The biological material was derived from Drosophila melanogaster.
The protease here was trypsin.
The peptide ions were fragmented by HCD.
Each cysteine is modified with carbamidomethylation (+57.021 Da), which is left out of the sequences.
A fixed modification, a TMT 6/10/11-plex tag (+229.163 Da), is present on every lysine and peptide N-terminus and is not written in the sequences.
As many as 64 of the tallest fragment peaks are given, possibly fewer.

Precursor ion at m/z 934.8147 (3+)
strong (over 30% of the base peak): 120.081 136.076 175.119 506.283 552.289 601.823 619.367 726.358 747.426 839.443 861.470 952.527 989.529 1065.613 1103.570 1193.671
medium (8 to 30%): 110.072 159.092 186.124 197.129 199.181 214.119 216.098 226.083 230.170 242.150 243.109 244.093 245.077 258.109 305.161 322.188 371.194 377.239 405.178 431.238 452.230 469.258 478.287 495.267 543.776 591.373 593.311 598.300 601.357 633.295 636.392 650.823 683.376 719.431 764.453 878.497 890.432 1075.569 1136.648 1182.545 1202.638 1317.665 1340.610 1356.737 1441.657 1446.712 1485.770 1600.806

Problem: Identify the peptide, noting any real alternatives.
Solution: FELQNQNVDEYGALLLQEFFR (near certain, 99%)

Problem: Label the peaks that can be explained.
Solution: 175.119 is y1, 322.188 is y2, 469.258 is y3, 598.300 is y4, 726.358 is y5, 839.443 is y6, 952.527 is y7, 1065.613 is y8, 1136.648 is y9, 1193.671 is y10, 1356.737 is y11, 1485.770 is y12, 1600.806 is y13, 377.239 is b1, 506.283 is b2, 619.367 is b3, 747.426 is b4, 861.470 is b5, 989.529 is b6, 1103.570 is b7, 1202.638 is b8, 1317.665 is b9, 1446.712 is b10, 305.161 is y2-NH3, 452.230 is y3-NH3, 601.357 is b3-H2O, 478.287 is a2, 591.373 is a3, 719.431 is a4, 186.124 is internal NV-CO, 214.119 is internal NV, 242.150 is internal LQ, 243.109 is internal QN, 245.077 is internal DE, 258.109 is internal QE, 371.194 is internal ELQ, 405.178 is internal QEF, 120.081 is immonium F, 136.076 is immonium Y, 230.170 is whole tag

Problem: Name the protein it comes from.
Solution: MIP04818p (CG14786-RA, C3KGM3), residues 389 to 409 (not unique: other genes encoding it, 1).

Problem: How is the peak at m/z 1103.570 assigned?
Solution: m/z 1103.570 corresponds to b7, i.e. the first 7 residues (FELQNQN), charge 1+.

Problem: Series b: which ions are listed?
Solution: b1, b2, b3, b4, b5, b6, b7, b8, b9 and b10.